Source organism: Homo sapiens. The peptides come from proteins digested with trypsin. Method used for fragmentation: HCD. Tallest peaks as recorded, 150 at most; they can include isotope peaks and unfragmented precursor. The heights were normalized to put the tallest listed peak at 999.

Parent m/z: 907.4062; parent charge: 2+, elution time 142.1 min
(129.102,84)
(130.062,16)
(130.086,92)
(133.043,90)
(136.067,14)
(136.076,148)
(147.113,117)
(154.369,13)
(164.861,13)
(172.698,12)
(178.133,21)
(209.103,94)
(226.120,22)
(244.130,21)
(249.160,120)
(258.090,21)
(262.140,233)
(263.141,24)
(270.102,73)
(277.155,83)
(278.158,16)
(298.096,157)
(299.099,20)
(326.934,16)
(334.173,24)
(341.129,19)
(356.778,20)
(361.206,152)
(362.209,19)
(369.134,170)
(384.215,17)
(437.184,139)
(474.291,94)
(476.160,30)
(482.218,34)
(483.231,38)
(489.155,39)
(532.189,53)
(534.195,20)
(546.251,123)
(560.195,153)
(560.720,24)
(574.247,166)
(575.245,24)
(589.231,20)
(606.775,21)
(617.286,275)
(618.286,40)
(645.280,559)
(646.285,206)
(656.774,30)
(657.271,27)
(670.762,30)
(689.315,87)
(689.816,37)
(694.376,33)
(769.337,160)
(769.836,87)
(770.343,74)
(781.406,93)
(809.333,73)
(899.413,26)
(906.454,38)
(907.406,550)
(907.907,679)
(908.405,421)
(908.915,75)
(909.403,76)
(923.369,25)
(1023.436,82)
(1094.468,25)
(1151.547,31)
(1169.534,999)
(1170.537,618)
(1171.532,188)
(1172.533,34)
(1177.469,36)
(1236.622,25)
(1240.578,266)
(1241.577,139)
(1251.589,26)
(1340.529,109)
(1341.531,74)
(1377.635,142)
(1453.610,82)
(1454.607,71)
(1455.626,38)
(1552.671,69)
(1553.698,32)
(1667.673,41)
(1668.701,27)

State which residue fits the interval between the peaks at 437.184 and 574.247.
A residue mass of 137.059, that of histidine (H), matches the observed gap of 137.063.

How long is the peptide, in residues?
The peptide has 15 residues.

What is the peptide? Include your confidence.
{"LYC[Carbamidomethyl]HAPC[Carbamidomethyl]MSGYLVDK": "confident, 99%"}

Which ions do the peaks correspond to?
129.102,y1-H2O
130.086,y1-NH3
133.043,imm(C(cam))
136.076,imm(Y)
147.113,y1
209.103,int HA
244.130,y2-H2O
249.160,a2
258.090,int PC[Carbamidomethyl]
262.140,y2
263.141,y2 iso1
270.102,int C[Carbamidomethyl]H-CO
277.155,b2
278.158,b2 iso1
298.096,int C[Carbamidomethyl]H
299.099,int C[Carbamidomethyl]H iso1
361.206,y3
362.209,y3 iso1
369.134,int C[Carbamidomethyl]HA
437.184,b3
474.291,y4
476.160,int PC[Carbamidomethyl]MS
546.251,a4
560.720,b9++
574.247,b4
575.245,b4 iso1
589.231,b10++
617.286,a5
618.286,a5 iso1
645.280,b5
646.285,b5 iso1
670.762,b11++
689.315,y12++
689.816,y12++ iso1
694.376,y6
769.337,y13++
769.836,y13++ iso1
770.343,y13++ iso2
781.406,y7
907.406,parent++
907.907,parent++ iso1
908.405,parent++ iso2
1169.534,y10
1170.537,y10 iso1
1171.532,y10 iso2
1172.533,y10 iso3
1177.469,b10
1240.578,y11
1241.577,y11 iso1
1340.529,b11
1341.531,b11 iso1
1377.635,y12
1453.610,b12
1454.607,b12 iso1
1552.671,b13
1667.673,b14

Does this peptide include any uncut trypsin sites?
None.

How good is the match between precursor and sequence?
The m/z should be 907.4071 in theory, so the error is -1.0 ppm.

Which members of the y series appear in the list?
y1, y2, y3, y4, y6, y7, y10, y11, y12 and y13.